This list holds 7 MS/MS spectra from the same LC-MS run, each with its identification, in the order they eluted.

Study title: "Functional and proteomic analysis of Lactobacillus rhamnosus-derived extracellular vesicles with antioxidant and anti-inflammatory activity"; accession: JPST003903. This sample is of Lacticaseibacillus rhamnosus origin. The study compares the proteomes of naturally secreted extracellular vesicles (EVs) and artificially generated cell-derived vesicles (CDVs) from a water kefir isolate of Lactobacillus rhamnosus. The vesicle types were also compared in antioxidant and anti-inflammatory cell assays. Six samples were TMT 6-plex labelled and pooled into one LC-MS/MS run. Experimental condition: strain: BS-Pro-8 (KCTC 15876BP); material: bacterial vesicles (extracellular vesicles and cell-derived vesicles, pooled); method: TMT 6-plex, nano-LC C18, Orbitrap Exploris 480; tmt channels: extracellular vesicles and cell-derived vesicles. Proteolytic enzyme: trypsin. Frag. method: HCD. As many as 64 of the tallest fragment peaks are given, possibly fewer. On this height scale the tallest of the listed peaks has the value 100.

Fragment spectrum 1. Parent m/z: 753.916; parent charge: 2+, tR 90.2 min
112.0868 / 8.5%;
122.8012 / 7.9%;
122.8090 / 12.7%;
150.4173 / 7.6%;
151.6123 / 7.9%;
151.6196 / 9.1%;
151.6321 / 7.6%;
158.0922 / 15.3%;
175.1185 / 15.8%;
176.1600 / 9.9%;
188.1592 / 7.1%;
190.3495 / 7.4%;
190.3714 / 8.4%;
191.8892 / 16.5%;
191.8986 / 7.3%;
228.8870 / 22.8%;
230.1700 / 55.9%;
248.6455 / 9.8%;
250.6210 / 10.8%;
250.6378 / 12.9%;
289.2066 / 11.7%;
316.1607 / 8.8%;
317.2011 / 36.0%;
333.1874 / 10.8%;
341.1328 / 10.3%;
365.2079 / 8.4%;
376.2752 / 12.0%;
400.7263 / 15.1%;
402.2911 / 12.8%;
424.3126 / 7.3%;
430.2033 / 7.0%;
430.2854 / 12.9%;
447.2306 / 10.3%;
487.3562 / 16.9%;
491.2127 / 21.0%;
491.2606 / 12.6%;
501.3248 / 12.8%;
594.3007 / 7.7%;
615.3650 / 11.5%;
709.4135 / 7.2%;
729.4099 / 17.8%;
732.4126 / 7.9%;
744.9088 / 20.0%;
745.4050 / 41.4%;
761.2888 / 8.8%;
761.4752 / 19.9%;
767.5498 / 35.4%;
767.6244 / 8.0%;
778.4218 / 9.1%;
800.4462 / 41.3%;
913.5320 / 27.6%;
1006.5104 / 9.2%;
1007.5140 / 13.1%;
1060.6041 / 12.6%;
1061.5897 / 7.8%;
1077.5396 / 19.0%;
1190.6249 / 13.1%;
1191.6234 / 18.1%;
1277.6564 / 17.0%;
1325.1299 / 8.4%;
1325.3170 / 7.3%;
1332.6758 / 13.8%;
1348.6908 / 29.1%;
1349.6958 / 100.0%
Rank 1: [TMT6plex]-SLANNAIFNTGR
How sure: confident
Matched intensity: 46%; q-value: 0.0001
Identified fragments: 112.0868 = Imm-R-NH3, 158.0922 = y1-NH3, 175.1185 = y1, 230.1700 = whole tag, 289.2066 = a1, 316.1607 = y3-NH3, 317.2011 = b1, 333.1874 = y3, 402.2911 = a2, 430.2033 = y4-NH3, 430.2854 = b2, 447.2306 = y4, 501.3248 = b3, 594.3007 = y5, 615.3650 = b4, 729.4099 = b5, 744.9088 = precursor-H2O++, 745.4050 = precursor-NH3++, 778.4218 = y7, 800.4462 = b6, 913.5320 = b7, 1006.5104 = y9, 1060.6041 = b8, 1077.5396 = y10, 1190.6249 = y11, 1191.6234 = y11 iso1

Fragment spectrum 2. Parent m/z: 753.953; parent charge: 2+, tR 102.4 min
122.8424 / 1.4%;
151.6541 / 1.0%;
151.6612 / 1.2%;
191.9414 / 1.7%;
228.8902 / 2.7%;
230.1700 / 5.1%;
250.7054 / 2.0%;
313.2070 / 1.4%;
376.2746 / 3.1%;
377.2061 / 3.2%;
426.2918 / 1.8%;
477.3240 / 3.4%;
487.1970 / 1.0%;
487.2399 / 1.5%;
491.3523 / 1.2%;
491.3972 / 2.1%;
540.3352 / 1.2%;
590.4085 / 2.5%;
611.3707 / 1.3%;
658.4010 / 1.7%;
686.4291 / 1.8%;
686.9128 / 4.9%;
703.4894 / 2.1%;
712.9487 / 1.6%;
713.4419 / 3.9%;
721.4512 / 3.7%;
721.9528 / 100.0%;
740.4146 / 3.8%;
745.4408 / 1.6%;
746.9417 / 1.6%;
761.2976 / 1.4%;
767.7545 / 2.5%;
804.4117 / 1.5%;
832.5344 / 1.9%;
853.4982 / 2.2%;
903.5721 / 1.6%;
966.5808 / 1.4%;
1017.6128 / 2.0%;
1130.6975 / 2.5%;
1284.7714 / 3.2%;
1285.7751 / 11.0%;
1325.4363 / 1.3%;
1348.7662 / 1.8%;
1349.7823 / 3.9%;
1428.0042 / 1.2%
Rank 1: [TMT6plex]-M[Oxidation]LNAEILTK[TMT6plex]
How sure: probable
Matched intensity: 69%; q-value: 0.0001; Protein match: phosphoenolpyruvate--glycerone phosphotransferase (dhaL, A0A7Y7QHE9)
Identified fragments: 230.1700 = whole tag, 376.2746 = y1, 377.2061 = b1, 426.2918 = b2-CH4SO, 477.3240 = y2, 540.3352 = b3-CH4SO, 590.4085 = y3, 611.3707 = b4-CH4SO, 703.4894 = y4, 721.9528 = precursor-CH4SO++, 740.4146 = b5-CH4SO, 745.4408 = precursor-NH3++, 804.4117 = b5, 832.5344 = y5, 853.4982 = b6-CH4SO, 903.5721 = y6, 966.5808 = b7-CH4SO, 1017.6128 = y7, 1130.6975 = y8

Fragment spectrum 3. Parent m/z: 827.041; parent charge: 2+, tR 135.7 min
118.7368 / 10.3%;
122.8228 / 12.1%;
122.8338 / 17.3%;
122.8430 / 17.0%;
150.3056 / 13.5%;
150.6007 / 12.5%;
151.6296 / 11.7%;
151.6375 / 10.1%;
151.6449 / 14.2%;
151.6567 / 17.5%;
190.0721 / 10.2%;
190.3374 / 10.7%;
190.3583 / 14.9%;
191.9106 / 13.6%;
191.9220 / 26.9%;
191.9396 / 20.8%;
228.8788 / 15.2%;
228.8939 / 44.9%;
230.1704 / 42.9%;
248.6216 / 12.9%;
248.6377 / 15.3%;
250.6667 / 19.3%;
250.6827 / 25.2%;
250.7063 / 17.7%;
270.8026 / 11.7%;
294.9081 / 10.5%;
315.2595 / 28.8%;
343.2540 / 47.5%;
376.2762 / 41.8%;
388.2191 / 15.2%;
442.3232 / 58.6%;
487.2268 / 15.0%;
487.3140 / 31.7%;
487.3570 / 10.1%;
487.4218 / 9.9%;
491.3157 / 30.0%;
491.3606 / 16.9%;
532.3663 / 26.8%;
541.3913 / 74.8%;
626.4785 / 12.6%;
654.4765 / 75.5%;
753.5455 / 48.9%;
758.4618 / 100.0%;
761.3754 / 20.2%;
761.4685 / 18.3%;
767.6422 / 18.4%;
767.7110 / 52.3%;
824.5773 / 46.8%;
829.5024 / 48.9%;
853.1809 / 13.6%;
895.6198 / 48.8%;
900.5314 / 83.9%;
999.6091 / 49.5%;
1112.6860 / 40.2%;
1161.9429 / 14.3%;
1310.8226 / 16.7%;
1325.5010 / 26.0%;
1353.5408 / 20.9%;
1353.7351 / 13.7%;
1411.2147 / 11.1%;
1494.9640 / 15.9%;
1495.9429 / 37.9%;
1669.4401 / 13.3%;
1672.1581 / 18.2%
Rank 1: [TMT6plex]-LVVLVAAPEGVK[TMT6plex]
How sure: confident
Matched intensity: 52%; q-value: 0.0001; Protein match: Uracil phosphoribosyltransferase (upp, A0A508Z891)
Identified fragments: 230.1704 = whole tag, 315.2595 = a1, 343.2540 = b1, 376.2762 = y1, 442.3232 = b2, 532.3663 = y3, 541.3913 = b3, 626.4785 = a4, 654.4765 = b4, 753.5455 = b5, 758.4618 = y5, 824.5773 = b6, 829.5024 = y6, 895.6198 = b7, 900.5314 = y7, 999.6091 = y8, 1112.6860 = y9, 1310.8226 = y11

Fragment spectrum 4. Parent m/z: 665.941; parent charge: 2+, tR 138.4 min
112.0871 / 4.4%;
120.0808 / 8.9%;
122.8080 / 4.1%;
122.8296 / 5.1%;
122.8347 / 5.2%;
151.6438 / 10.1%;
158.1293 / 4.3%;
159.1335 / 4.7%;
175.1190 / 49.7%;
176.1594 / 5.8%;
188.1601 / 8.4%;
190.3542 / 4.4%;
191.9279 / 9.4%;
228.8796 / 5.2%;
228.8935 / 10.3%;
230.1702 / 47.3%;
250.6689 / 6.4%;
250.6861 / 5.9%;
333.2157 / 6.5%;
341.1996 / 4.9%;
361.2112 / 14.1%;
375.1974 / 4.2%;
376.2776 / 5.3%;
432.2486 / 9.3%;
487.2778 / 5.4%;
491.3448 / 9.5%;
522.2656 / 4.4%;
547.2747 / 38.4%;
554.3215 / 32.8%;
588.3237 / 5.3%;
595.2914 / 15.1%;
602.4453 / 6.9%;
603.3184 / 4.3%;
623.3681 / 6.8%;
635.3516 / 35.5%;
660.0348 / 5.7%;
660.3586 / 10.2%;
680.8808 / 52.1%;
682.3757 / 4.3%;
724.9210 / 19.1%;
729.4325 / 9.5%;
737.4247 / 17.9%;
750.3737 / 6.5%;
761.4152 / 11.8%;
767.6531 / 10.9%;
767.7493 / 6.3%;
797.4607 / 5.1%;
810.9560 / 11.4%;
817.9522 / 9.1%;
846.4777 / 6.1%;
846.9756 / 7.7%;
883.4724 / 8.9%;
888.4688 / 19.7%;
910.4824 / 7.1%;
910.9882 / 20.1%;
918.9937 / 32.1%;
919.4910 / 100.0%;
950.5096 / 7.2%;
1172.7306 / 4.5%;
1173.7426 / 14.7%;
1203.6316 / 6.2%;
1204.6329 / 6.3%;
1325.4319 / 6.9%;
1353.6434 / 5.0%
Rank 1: [TMT6plex]-LGITDLLK[TMT6plex]
How sure: probable
Matched intensity: 8%; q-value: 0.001
Identified fragments: 230.1702 = whole tag, 376.2776 = y1, 602.4453 = y3, 729.4325 = b5
Probably co-isolated: [TMT6plex]-MADLLDK[TMT6plex]DIFAER, 3+, precursor 665.71. Ions: 175.1190 = y1, 375.1974 = y3, 432.2486 = b2, 522.2656 = y4, 547.2747 = b3, 635.3516 = y5, 660.3586 = b4, 750.3737 = y6, 888.4688 = b6

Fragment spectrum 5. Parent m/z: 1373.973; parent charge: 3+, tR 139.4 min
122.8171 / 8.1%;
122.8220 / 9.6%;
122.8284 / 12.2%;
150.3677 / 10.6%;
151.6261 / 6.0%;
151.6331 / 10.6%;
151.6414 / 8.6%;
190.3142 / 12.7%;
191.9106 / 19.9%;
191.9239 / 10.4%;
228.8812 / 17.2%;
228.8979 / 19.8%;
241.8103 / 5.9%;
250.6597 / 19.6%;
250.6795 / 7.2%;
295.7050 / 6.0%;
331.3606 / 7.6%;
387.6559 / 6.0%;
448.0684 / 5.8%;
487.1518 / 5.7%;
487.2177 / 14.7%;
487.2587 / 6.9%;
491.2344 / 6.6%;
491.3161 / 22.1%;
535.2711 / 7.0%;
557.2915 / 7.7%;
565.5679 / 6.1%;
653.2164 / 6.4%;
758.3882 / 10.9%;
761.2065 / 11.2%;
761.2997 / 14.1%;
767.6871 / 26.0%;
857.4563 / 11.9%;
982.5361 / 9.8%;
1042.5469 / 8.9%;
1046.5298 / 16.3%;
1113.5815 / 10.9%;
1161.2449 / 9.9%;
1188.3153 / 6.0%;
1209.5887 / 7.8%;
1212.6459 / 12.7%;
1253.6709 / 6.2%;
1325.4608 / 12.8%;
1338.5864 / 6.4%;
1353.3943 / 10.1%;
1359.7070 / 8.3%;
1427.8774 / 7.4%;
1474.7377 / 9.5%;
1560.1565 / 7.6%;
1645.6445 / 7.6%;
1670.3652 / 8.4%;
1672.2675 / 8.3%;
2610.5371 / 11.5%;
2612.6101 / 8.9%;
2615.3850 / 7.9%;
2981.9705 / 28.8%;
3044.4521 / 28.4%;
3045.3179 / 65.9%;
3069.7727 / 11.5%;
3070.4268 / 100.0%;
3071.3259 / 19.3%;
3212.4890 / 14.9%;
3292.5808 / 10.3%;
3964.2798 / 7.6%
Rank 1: [TMT6plex]-AEVNDVANAVFDGTDATM[Oxidation]LSGESANGEYPVESVAAM[Oxidation]AR
How sure: probable
Matched intensity: 13%; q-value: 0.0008; Protein match: Pyruvate kinase (pyk, A0A7Y7UHL5)
Identified fragments: 535.2711 = y5, 758.3882 = b5, 857.4563 = b6, 982.5361 = y10-CH4SO, 1042.5469 = b8, 1046.5298 = y10, 1113.5815 = b9, 1209.5887 = y11, 1212.6459 = b10, 1359.7070 = b11, 1474.7377 = b12

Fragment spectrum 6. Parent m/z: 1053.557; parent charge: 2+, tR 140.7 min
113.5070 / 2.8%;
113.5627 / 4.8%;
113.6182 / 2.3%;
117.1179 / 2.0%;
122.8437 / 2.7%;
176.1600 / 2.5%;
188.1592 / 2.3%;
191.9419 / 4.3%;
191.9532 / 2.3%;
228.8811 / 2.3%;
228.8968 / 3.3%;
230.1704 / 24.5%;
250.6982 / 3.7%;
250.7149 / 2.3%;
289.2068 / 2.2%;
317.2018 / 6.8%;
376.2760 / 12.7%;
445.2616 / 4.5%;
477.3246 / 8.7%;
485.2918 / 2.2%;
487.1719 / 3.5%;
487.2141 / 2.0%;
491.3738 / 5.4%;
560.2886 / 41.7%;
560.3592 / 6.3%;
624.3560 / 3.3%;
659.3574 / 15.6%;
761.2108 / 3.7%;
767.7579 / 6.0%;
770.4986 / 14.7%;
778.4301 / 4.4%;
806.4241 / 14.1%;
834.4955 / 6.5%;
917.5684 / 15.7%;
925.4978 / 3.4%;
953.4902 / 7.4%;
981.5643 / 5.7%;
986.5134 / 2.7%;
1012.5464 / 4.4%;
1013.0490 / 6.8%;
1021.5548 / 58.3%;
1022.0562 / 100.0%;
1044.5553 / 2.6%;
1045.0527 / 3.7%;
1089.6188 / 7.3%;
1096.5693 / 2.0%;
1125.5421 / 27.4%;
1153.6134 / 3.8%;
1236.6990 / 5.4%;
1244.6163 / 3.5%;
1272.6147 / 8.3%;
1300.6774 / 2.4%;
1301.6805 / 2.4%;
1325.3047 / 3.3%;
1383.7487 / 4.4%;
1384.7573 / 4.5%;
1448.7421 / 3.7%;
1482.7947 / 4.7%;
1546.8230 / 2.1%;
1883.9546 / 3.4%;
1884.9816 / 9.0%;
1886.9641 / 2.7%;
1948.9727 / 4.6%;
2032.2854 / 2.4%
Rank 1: [TMT6plex]-SQDVFFGDFPLM[Oxidation]TK[TMT6plex]
How sure: confident
Matched intensity: 79%; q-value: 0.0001; Protein match: DNA-directed RNA polymerase subunit beta (rpoB, A0AAQ2MYH5)
Identified fragments: 230.1704 = whole tag, 289.2068 = a1, 317.2018 = b1, 376.2760 = y1, 445.2616 = b2, 477.3246 = y2, 560.2886 = b3, 560.3592 = y3-CH4SO, 624.3560 = y3, 659.3574 = b4, 770.4986 = y5-CH4SO, 778.4301 = a5, 806.4241 = b5, 834.4955 = y5, 917.5684 = y6-CH4SO, 925.4978 = a6, 953.4902 = b6, 981.5643 = y6, 1021.5548 = precursor-CH4SO++, 1022.0562 = precursor-CH4SO++ iso1, 1044.5553 = precursor-H2O++, 1045.0527 = precursor-H2O++ iso1, 1089.6188 = y8-CH4SO, 1125.5421 = b8, 1153.6134 = y8, 1244.6163 = a9, 1272.6147 = b9, 1300.6774 = y9, 1301.6805 = y9 iso1, 1383.7487 = y10-CH4SO, 1384.7573 = y10-CH4SO iso1, 1546.8230 = y11

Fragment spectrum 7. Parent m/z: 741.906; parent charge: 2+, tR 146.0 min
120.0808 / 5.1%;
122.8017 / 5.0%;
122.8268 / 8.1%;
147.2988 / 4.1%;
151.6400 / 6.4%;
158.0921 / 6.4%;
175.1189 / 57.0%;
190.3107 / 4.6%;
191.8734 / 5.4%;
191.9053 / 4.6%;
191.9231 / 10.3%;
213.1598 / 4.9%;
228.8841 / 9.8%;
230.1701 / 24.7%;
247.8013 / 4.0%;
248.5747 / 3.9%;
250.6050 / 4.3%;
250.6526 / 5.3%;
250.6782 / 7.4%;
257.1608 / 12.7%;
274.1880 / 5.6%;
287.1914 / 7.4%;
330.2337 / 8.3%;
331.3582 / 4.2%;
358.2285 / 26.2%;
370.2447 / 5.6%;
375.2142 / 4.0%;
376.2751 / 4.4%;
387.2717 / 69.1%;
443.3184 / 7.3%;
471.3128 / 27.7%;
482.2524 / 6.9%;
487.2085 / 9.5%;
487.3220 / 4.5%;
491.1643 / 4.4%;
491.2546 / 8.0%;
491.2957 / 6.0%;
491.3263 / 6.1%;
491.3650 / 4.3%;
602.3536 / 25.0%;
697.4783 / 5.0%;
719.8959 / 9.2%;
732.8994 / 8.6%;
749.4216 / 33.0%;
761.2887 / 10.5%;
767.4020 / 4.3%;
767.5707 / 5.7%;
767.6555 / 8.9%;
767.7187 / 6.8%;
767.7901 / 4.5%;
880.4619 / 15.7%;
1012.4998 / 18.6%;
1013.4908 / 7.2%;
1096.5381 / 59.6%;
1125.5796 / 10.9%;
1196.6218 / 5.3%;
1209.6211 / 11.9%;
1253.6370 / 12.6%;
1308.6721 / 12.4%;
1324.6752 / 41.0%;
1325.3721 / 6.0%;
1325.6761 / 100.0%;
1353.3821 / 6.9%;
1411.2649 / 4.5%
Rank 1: [TMT6plex]-GAIMFMTDLVR
How sure: confident
Matched intensity: 54%; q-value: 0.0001; Protein match: Hypoxanthine phosphoribosyltransferase (hpt, A0A0E3CN16)
Identified fragments: 120.0808 = Imm-F, 158.0921 = y1-NH3, 175.1189 = y1, 213.1598 = int LV, 230.1701 = whole tag, 257.1608 = y2-NH3, 274.1880 = y2, 287.1914 = b1, 330.2337 = a2, 358.2285 = b2, 370.2447 = y3-NH3, 387.2717 = y3, 443.3184 = a3, 471.3128 = b3, 602.3536 = b4, 732.8994 = precursor-H2O++, 749.4216 = b5, 880.4619 = b6, 1012.4998 = y8, 1096.5381 = b8, 1125.5796 = y9, 1196.6218 = y10, 1209.6211 = b9